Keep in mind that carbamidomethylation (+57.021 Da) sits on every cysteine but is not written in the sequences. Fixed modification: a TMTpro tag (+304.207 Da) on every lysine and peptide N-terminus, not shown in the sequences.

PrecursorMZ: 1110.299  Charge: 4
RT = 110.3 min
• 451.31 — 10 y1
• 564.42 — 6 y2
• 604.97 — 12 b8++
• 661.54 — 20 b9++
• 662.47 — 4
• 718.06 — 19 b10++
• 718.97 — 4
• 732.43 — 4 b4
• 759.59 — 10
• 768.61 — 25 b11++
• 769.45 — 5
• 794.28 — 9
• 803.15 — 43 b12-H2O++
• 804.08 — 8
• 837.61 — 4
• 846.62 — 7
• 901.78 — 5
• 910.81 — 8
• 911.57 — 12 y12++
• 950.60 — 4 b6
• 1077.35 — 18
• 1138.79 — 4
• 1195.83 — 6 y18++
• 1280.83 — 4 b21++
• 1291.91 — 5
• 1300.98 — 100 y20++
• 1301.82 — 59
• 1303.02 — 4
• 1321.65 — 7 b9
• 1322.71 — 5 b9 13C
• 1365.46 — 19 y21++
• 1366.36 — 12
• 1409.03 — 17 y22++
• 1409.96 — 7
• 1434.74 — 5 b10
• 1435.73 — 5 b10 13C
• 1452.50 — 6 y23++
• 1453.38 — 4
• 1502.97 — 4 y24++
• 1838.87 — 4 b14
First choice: QGLEAM[+15.9949]EEILTSSEPLDPAEVGDLFYDCVDTEIK
Confidence in the match: 0.90
Mods: oxidation on M6; Elemental formula: C181[13C]14H307N39[15N]4O69S2; Calculated mass: 4437.1628 Da; Matched intensity: 66%; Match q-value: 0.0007; Protein match: Secernin-1 (SCRN1, Q12765); Species: Homo sapiens; Precursor neutral mass: 4437.167 Da; Order not shown by the fragments: Q1-E4, A5-M6, P15-L16, D17-V21, D23-E32

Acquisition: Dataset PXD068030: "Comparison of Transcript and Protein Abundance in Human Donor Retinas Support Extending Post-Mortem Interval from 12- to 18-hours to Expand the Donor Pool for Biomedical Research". The sample was taken from Homo sapiens. Experimental condition: material: retina (macular punch inferior to fovea); mixed in multiplex: post-mortem interval 12 h and 18 h, 7 donors; fraction: high pH fraction 22% acetonitrile. The proteins had been digested by trypsin. How were the spectra acquired? On Orbitrap Eclipse, using CID. Fragment masses are of low resolution, good to about 0.5 m/z.